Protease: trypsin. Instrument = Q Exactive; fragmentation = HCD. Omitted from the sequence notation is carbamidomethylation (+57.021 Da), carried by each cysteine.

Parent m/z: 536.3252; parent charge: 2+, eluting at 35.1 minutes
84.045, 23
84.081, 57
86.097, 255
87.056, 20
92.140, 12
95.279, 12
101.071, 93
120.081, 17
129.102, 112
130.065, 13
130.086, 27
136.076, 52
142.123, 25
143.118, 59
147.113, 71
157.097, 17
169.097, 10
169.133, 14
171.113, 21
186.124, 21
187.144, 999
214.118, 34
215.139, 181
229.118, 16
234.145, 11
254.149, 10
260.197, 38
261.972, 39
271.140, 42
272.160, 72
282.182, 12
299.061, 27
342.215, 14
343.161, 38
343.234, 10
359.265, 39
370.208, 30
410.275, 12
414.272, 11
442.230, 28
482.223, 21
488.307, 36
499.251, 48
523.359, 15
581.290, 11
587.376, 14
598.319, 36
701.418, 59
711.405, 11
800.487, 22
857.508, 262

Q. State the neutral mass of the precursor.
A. It comes to 1070.636 Da, via (m/z − 1.00728) × 2.

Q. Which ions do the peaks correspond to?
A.
- y1 +K, 147.113
- y2 +L, 260.197
- y3 +V, 359.265
- y4 +E, 488.307
- y5 +V, 587.376
- y6 +N, 701.418
- y7 +V, 800.487
- y8 +G, 857.508
- b2 +TL, 215.139
- b3 +G, 272.160
- y1-18, 129.102
- y1-17, 130.086
- b3-18, 254.149
- a2, 187.144
- LG-28 internal, 143.118
- GV internal, 157.097
- LG internal, 171.113
- VN-28 internal, 186.124
- VN internal, 214.118
- VE internal, 229.118
- GVN internal, 271.140
- NVE internal, 343.161
- GVNV internal, 370.208
- VNVE internal, 442.230
- E-18 immonium, 84.045
- K-17 immonium, 84.081
- L/I immonium, 86.097
- N immonium, 87.056

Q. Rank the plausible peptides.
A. TLGVNVEVLK
Conf.: firm, 99%

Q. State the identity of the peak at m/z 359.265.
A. Ion: y3. m/z: 359.265. Corresponds to the last 3 residues (VLK), charge 1+.